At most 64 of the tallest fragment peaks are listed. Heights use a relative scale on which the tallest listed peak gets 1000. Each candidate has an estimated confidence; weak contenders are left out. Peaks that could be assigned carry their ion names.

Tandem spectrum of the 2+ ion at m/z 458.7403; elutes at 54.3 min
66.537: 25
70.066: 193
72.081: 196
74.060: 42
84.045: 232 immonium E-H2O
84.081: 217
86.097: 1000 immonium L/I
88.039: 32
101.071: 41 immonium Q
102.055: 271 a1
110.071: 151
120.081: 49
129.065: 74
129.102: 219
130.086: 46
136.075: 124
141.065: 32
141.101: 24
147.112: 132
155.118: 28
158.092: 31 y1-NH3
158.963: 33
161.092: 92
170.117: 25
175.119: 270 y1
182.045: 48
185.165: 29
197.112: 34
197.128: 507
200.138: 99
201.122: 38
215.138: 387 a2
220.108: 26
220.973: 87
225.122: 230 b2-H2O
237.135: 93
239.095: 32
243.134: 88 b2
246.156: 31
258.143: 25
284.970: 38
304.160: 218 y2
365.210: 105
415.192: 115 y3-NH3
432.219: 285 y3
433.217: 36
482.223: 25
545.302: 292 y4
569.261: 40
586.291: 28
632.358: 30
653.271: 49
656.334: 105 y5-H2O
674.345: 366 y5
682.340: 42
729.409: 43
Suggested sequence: ELELQER (0.60) or EIELQER (0.35) or ELEIQER (0.05)

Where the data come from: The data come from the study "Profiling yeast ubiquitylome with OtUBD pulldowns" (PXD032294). Sample: Saccharomyces cerevisiae. Recorded for this sample: material: whole cell lysate, affinity pulldown eluate; medium: YPD; time: mid-exponential phase. Proteins were proteolysed with trypsin. Recorded on Q Exactive.